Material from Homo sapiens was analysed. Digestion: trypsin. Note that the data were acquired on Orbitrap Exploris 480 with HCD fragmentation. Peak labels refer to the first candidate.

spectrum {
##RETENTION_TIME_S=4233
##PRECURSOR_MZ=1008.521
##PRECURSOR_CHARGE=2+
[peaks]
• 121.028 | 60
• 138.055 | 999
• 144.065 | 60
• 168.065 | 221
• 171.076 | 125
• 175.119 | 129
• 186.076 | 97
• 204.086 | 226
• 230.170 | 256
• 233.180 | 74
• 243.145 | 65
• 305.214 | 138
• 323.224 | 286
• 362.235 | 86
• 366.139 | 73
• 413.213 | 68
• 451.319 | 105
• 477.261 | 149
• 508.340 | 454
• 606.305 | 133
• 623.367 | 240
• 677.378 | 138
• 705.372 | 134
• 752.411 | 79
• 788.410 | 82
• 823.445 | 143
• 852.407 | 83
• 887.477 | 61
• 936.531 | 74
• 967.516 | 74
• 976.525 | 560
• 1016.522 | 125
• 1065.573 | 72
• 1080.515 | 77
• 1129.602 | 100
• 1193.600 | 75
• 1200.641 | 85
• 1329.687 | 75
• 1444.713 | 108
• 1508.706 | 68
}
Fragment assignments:
451.319,y1 +K(+304.21)
508.340,y2 +G
623.367,y3 +N(+0.98)
752.411,y4 +E
823.445,y5 +A
936.531,y6 +L
1065.573,y7 +E
362.235,b1 +(+304.21)-G
477.261,b2 +D
606.305,b3 +E
705.372,b4 +V
852.407,b5 +M(+15.99)
1080.515,b7 +VE
1193.600,b8 +L
1508.706,b11 +AEN(+0.98)
788.410,b5-CH4SO
887.477,b6-CH4SO
1016.522,b7-CH4SO
1129.602,b8-CH4SO
1200.641,b9-CH4SO
1329.687,b10-CH4SO
1444.713,b11-CH4SO
677.378,a4
976.525,parent-CH4SO^2+
305.214,intact tag
Peptide call: (+304.21)-GDEVM(+15.99)VELAEN(+0.98)GK(+304.21) (prob. 0.99)
Theoretical neutral mass: 2015.0378 Da; Cleavages seen: 12 of 12; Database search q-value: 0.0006; Taxon: Homo sapiens; Order not shown by the fragments: none